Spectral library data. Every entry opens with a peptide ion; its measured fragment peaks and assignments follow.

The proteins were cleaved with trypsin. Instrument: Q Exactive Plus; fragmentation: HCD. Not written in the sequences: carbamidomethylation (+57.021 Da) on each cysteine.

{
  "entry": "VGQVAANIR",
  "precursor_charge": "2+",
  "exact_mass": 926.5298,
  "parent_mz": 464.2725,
  "mass_to_charge": [86.097,72.081,180.101,544.319,129.102,136.075,101.071,643.386,120.081,238.117,147.112,175.118,496.238,84.081,285.155,70.066,666.344,199.180,227.175,310.174,381.212,473.283,197.128,143.117,377.220,828.466,130.086,171.112,157.096,221.092,186.087,84.045,261.126,169.133,295.128,228.134,431.735,200.138,375.194,595.307,415.205,749.380,421.219,244.099,183.112,332.162,158.091,70.862,813.373,102.055,74.060,361.025,157.134,311.174,174.123,288.203,159.076,771.442,219.079,201.123,732.352,115.087,191.118,402.244],
  "I": [100,68,68,51,38,36,32,31,29,27,27,23,23,21,21,20,19,18,17,17,17,16,15,14,12,12,12,11,11,10,10,10,9,9,8,8,8,8,8,8,7,7,7,6,6,6,6,6,6,5,5,5,5,5,5,5,5,5,4,4,4,4,4,4],
  "annotation": ["imm. L/I","imm. V","","y5","a2","","imm. Q","y6","","","","y1","","","b3","","","","","","","y4","","","","y8","","","b2","","","imm. Q-NH3","","","","","","","","","","","","","","","y1-NH3","","","","","","","","","y2","","y7","","","","","","y3"]
}
Confidence: 99%

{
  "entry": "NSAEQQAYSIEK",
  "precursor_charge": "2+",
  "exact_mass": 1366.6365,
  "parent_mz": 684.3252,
  "mass_to_charge": [136.075,129.102,173.128,147.112,175.118,202.081,640.329,244.128,710.371,476.270,675.865,130.086,273.118,425.163,201.122,159.076,215.138,174.086,322.137,838.431,976.525,639.333,101.071,133.043,173.092,1095.521,276.153,232.111,359.028,1047.570,102.055,949.449,354.129,244.164,258.144,120.081,1166.564,458.232,397.171,157.060,129.066,966.472,260.196,666.342,226.118,201.086,652.805,429.087,847.420,97.674,675.328,821.394,229.118,187.107,115.087,240.097,256.092,203.102,662.324,131.081,355.068,246.155,110.071,187.144],
  "I": [100,88,51,48,44,38,37,31,28,27,27,26,25,24,24,24,22,22,22,22,21,20,19,18,18,17,17,17,16,16,16,16,15,15,15,14,14,14,14,13,13,13,13,13,13,12,12,12,12,12,11,11,11,11,11,11,11,10,10,10,10,10,10,10],
  "annotation": ["imm. Y","y1-H2O","","y1","","b2","","","y6","y4","","y1-NH3","b3","","","","","a2","internal AYS","y7","","y5","imm. Q","","","y9","y2","","","","imm. E","y8-NH3","","","y2-H2O","","y10","","","","","","","","","","","","","","","y7-NH3","","","","","b3-NH3","","","","","","",""]
}
Confidence: 99%